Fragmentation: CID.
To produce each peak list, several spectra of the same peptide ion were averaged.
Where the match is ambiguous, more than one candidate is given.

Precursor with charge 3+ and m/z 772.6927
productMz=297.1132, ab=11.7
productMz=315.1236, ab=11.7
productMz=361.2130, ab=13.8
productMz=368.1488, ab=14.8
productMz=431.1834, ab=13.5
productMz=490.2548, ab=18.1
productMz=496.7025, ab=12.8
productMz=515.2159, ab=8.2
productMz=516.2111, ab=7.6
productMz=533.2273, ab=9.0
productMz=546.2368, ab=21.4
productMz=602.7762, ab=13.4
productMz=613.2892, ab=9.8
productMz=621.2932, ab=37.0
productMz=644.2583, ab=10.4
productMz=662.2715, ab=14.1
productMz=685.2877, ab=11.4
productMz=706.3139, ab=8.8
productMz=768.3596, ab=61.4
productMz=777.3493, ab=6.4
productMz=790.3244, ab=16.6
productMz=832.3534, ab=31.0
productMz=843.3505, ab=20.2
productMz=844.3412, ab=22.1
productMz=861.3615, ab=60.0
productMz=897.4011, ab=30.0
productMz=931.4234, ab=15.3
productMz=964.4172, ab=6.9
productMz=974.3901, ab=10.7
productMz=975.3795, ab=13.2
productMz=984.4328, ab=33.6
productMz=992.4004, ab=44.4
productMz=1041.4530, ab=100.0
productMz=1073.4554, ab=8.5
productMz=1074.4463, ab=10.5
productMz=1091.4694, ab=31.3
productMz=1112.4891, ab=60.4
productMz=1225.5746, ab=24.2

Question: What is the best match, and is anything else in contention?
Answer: ENAAFEQAMVLAGSEFMESVR - 0.99

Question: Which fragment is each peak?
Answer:
| m/z | ion |
|---|---|
| 361.21 | y3 |
| 490.25 | y4 |
| 621.29 | y5 |
| 768.36 | y6 |
| 897.40 | y7 |
| 984.43 | y8 |
| 1041.45 | y9 |
| 1112.49 | y10 |
| 1225.57 | y11 |
| 613.29 | y11^2 |
| 315.12 | b3 |
| 533.23 | b5 |
| 662.27 | b6 |
| 790.32 | b7 |
| 861.36 | b8 |
| 992.40 | b9 |
| 1091.47 | b10 |
| 297.11 | b3-H2O |
| 368.15 | b4-H2O |
| 515.22 | b5-H2O |
| 644.26 | b6-H2O |
| 843.35 | b8-H2O |
| 844.34 | b8-NH3 |
| 974.39 | b9-H2O |
| 975.38 | b9-NH3 |
| 1073.46 | b10-H2O |
| 1074.45 | b10-NH3 |
| 964.42 | a9 |

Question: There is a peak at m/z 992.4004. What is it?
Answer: For m/z 992.4004, the assignment is b9: the first 9 residues (ENAAFEQAM), charge 1+.

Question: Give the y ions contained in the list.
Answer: y3, y4, y5, y6, y7, y8, y9, y10 and y11.

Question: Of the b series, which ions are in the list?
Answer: b3, b5, b6, b7, b8, b9 and b10.

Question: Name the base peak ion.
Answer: The ion observed at m/z 1041.4530 is y9. It represents the last 9 residues (GSEFMESVR), charge 1+.